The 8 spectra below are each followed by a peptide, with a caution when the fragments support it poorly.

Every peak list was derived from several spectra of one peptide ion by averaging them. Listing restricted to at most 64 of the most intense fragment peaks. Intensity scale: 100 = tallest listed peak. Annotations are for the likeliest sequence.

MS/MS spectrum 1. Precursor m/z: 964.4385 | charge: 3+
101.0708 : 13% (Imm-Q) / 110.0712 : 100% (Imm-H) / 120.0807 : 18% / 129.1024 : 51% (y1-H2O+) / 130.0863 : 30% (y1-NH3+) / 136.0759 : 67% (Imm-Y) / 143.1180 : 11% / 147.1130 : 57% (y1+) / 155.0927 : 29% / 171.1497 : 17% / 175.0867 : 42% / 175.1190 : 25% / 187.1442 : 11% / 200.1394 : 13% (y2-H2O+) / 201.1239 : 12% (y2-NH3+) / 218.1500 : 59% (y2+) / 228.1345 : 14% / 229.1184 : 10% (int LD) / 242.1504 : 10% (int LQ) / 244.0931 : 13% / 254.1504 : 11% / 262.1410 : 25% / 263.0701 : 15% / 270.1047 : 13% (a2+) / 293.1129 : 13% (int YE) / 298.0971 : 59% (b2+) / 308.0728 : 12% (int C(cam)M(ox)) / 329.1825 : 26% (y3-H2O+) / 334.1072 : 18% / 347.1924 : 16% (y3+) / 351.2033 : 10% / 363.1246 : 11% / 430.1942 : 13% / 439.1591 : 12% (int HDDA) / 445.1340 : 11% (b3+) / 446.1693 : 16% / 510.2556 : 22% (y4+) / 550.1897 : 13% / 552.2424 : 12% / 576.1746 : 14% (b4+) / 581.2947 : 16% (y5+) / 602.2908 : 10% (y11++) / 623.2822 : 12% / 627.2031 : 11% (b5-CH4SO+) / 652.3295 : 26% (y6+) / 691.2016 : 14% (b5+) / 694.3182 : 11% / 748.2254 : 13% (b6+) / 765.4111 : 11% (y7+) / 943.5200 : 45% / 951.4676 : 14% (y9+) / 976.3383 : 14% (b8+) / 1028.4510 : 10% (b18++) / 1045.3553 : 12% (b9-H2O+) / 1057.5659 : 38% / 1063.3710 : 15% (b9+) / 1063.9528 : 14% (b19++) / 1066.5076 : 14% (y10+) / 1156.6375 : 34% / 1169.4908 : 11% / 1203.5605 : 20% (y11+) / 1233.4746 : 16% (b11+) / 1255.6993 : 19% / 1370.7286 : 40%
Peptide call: HC(cam)M(ox)MN(deam)GLDSIGLTLQHDDAIAAYEAK (fairly high); HC(cam)MM(ox)N(deam)GLDSIGLTLQHDDAIAAYEAK (very low)
Calculated mass: 2890.2936 Da; Bonds covered: 19 of 25

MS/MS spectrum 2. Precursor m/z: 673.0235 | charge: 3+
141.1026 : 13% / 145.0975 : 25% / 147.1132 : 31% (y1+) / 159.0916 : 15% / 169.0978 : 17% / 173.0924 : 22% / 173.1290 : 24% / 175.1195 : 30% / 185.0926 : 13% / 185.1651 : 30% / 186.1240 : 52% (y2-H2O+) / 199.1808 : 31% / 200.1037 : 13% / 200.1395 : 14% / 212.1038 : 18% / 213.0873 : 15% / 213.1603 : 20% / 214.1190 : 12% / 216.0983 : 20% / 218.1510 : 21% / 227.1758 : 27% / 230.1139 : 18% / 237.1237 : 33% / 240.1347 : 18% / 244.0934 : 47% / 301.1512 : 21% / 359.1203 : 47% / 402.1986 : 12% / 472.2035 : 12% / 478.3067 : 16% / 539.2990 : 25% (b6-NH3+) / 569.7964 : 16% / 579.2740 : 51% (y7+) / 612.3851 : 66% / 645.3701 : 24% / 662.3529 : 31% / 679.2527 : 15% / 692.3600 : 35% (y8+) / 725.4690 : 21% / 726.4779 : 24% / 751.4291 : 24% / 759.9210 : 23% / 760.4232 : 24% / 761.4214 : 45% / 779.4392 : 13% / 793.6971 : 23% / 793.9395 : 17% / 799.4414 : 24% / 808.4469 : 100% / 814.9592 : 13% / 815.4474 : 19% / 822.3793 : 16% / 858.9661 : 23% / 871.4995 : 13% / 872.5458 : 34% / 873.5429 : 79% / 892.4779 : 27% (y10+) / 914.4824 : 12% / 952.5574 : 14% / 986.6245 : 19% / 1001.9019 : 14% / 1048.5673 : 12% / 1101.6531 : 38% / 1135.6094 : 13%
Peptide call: GVSLQANAGDVISIIGSSGSGK (low)

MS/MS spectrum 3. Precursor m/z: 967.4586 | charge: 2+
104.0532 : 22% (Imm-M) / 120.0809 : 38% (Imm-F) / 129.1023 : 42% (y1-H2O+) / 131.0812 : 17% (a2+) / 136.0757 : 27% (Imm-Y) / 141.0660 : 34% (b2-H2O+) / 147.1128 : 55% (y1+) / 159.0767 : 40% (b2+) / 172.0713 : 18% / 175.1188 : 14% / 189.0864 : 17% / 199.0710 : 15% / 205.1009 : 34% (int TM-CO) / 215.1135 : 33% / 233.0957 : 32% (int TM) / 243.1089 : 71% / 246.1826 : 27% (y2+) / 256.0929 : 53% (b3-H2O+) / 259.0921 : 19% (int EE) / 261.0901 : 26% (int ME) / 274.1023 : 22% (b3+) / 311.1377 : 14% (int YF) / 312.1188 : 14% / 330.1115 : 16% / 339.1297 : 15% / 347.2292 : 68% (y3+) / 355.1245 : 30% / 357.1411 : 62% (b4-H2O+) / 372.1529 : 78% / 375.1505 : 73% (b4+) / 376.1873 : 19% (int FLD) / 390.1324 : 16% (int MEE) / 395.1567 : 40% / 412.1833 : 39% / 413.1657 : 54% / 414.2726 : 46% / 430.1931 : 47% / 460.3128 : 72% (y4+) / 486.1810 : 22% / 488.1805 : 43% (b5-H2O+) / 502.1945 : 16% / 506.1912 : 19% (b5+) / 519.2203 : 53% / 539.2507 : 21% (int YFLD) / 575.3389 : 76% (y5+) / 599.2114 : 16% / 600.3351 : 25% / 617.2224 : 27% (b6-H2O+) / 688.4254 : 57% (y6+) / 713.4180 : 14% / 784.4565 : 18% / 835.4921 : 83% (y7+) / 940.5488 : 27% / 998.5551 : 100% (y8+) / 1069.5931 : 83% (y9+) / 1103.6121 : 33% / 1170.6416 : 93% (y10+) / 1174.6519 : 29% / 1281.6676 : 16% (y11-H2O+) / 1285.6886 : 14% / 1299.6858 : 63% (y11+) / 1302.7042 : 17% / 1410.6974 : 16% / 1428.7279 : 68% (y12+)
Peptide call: GTDTMEETAYFLDLTVK (high)
Calculated mass: 1932.9027 Da; Bonds covered: 15 of 16

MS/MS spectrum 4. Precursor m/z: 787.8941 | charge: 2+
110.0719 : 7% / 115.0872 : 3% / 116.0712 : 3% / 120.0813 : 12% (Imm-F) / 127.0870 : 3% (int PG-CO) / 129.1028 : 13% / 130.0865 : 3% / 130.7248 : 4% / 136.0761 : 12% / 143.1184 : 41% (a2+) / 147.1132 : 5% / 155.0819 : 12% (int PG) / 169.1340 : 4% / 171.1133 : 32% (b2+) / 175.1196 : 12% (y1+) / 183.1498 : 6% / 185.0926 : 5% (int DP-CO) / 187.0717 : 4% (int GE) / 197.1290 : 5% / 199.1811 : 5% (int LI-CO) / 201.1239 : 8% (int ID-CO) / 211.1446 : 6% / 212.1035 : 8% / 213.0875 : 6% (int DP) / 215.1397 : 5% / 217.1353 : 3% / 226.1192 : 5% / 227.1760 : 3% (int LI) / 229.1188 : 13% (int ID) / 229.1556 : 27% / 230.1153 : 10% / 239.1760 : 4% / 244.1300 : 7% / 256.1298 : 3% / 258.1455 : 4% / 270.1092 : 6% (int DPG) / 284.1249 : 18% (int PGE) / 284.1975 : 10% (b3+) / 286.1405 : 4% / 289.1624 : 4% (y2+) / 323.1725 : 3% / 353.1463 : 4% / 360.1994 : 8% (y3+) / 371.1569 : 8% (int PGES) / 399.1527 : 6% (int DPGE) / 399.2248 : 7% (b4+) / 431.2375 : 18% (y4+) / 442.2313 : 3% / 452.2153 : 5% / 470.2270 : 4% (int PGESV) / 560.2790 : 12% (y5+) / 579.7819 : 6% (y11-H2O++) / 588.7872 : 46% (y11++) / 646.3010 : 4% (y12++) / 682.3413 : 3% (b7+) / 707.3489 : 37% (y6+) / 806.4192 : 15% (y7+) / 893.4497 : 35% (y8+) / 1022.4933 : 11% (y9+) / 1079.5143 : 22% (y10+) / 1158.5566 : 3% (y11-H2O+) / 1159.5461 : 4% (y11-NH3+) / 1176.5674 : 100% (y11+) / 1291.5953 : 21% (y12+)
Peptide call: GLIDPGESVFEAANR (high)
Calculated mass: 1573.7736 Da; Bonds covered: 13 of 14

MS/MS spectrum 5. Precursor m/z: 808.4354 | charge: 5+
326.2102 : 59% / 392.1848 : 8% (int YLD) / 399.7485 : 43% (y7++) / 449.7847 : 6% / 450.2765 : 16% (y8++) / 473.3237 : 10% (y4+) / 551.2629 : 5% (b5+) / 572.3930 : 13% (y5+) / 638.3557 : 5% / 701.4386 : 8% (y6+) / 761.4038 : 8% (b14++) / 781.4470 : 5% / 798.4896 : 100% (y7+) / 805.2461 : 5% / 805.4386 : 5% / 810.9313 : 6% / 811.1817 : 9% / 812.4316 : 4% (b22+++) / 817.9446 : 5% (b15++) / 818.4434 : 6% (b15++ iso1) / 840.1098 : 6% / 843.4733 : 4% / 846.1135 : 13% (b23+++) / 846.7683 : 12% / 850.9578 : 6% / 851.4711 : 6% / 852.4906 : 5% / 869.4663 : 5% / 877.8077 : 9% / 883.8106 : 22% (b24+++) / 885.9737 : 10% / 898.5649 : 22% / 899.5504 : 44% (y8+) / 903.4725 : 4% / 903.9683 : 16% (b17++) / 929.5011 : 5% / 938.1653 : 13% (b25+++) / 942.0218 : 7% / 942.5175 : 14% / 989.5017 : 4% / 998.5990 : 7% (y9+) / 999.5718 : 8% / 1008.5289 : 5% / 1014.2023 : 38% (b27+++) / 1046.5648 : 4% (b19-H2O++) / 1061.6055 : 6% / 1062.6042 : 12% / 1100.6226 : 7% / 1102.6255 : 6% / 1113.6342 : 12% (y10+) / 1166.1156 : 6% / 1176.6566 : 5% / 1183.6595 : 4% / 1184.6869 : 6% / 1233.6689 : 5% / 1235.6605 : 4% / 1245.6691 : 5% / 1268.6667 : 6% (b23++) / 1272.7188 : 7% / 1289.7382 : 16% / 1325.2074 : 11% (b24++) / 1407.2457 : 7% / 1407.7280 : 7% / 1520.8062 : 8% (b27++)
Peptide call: GIDQHMLATLRDAVLGDFRPDLTLYLDVTPEVGLKR (fairly high)
Calculated mass: 4037.1408 Da; Bonds covered: 15 of 35

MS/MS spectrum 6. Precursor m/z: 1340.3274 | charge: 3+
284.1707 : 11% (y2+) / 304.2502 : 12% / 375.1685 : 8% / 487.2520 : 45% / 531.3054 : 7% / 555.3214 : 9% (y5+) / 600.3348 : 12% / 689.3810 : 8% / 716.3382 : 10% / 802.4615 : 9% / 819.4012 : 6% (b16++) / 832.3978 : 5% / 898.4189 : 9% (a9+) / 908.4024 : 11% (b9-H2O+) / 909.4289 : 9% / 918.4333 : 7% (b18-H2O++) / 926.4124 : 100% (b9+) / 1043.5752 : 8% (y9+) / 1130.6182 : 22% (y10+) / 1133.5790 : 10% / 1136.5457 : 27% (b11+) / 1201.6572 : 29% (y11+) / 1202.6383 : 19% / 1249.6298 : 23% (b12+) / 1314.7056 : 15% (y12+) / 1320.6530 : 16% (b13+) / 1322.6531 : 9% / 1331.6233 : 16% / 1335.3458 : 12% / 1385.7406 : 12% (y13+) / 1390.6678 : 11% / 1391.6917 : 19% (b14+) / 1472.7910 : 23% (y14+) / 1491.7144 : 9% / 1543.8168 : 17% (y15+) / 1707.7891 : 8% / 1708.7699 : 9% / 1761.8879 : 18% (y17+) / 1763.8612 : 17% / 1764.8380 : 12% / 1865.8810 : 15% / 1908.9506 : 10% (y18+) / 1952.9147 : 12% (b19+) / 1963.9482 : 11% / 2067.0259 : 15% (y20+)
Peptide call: HSGQSWSGVPIIAAN(deam)MDTVGTFSMASALASFDILTAVHK (fairly high)
Calculated mass: 4017.9605 Da; Bonds covered: 18 of 38

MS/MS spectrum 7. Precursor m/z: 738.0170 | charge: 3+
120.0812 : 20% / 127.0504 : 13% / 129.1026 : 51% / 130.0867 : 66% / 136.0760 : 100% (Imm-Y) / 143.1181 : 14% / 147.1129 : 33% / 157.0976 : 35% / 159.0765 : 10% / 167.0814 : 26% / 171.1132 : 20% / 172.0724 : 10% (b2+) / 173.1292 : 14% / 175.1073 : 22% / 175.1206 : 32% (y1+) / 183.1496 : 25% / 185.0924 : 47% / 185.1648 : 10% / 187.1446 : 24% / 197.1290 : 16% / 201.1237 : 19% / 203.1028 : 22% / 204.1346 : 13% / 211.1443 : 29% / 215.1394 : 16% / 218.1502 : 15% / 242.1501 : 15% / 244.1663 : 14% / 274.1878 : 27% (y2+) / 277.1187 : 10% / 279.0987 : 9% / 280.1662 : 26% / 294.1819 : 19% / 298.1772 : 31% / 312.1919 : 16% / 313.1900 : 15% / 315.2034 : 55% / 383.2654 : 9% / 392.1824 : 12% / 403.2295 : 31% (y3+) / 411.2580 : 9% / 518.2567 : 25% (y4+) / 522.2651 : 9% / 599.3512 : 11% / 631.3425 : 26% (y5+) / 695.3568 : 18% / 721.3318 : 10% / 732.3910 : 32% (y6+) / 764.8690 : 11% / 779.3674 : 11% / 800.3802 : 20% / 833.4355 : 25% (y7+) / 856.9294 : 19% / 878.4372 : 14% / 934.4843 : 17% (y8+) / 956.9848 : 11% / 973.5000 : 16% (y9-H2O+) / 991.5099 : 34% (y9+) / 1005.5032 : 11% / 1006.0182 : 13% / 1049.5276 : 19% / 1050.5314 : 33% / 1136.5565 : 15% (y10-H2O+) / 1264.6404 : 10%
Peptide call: GNN(deam)GNTLDLGTYGTTTLDEVR (medium); GNNGN(deam)TLDLGTYGTTTLDEVR (very low)

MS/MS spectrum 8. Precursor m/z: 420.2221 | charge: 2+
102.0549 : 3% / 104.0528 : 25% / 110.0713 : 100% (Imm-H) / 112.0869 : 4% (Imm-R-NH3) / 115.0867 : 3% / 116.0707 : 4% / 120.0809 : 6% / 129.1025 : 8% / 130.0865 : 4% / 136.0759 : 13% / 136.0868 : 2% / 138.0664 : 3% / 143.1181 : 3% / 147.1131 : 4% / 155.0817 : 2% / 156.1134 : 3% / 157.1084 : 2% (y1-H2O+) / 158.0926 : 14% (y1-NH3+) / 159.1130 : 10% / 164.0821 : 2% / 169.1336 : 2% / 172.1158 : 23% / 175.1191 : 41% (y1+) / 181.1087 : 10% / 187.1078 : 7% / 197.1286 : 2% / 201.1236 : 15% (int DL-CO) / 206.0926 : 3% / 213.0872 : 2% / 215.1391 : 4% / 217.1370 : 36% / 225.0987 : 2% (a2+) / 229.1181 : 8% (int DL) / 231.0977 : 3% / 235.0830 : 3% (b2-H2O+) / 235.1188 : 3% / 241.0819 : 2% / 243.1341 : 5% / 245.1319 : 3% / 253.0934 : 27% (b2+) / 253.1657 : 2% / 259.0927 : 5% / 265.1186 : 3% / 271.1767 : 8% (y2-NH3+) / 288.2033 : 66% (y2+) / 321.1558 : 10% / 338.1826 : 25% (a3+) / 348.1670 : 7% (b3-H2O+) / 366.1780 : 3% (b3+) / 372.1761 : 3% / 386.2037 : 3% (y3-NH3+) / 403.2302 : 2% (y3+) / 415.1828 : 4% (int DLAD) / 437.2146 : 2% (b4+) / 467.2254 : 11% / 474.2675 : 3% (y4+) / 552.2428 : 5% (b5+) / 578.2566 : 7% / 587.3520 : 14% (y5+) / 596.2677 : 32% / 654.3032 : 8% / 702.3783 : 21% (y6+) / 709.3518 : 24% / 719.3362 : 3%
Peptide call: HDLADLR (high)
Calculated mass: 838.4297 Da; Bonds covered: 6 of 6

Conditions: Organism: Escherichia coli. The peptide ions were fragmented by HCD.